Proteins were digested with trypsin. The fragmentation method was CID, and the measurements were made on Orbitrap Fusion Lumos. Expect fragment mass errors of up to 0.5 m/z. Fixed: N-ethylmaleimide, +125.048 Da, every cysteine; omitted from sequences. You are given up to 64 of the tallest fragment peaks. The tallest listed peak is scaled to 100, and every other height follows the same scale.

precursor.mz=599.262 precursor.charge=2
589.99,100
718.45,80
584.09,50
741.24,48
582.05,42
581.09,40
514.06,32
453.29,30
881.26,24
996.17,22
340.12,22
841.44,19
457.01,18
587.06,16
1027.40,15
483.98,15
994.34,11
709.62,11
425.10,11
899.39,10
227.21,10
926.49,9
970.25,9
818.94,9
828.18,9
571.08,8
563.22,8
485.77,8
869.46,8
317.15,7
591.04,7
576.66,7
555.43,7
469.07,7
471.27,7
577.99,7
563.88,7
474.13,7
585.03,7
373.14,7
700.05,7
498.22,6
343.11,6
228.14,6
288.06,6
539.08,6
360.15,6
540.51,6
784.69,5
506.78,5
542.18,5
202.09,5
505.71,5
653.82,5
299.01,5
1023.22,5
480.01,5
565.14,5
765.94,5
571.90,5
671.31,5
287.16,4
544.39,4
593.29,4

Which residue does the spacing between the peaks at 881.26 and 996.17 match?
Difference 114.91, in line with aspartate (D) (residue mass 115.03).

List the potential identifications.
NSDYEDWIR
Chance of being right: 0.99

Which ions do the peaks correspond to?
202.09 [b2], 288.06 [y2], 299.01 [b3-H2O], 317.15 [b3], 457.01 [y3-NH3], 474.13 [y3], 480.01 [b4], 542.18 [y8++], 589.99 [parent-H2O++], 718.45 [y5], 881.26 [y6], 996.17 [y7], 1023.22 [b8]